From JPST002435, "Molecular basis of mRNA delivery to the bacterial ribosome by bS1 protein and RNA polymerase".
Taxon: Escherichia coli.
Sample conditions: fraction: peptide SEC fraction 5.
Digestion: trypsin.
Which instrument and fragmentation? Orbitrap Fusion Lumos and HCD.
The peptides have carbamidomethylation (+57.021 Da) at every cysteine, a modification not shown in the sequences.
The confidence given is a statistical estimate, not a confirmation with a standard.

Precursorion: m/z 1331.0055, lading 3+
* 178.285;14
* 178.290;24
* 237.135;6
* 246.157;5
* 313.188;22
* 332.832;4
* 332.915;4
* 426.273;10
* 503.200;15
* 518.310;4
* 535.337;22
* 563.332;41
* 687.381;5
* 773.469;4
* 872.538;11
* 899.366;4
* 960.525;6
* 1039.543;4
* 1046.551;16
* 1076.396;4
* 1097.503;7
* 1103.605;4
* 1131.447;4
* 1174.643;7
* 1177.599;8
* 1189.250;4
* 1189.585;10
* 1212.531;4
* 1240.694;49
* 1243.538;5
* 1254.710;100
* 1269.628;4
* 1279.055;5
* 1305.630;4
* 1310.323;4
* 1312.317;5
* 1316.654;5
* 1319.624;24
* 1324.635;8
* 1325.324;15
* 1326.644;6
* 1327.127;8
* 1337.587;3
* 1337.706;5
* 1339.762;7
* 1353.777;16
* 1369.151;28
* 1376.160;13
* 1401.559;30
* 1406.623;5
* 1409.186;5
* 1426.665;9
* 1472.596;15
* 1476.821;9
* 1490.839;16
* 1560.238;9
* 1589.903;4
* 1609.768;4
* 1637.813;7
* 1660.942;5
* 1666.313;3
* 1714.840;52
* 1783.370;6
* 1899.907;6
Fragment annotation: 246.157 y2, 687.381 y6, 1254.710 y11, 1353.777 y12, 1490.839 y13, 1589.903 y14, 1660.942 y15, 960.525 y17++, 1046.551 y19++, 1177.599 y21++, 1409.186 y25++, 1560.238 y28++, 1609.768 y29++, 1666.313 y30++, 1714.840 y31++, 1783.370 y32++, 1269.628 y34+++, 313.188 b3, 426.273 b4, 563.332 b5, 773.469 b7, 872.538 b8, 1103.605 b10, 1174.643 b11, 1337.706 b12, 1637.813 b15, 1899.907 b17, 1319.624 b24++, 1369.151 b25++, 535.337 a5, 1325.324 parent-NH3+++, 237.135 internal VH
Possible sequences:
- AIQLHPLVCAAYNADFDGDQMAVHVPLTLE[Methyl]AQLEAR (medium)
Precursor neutral mass: 3989.995 Da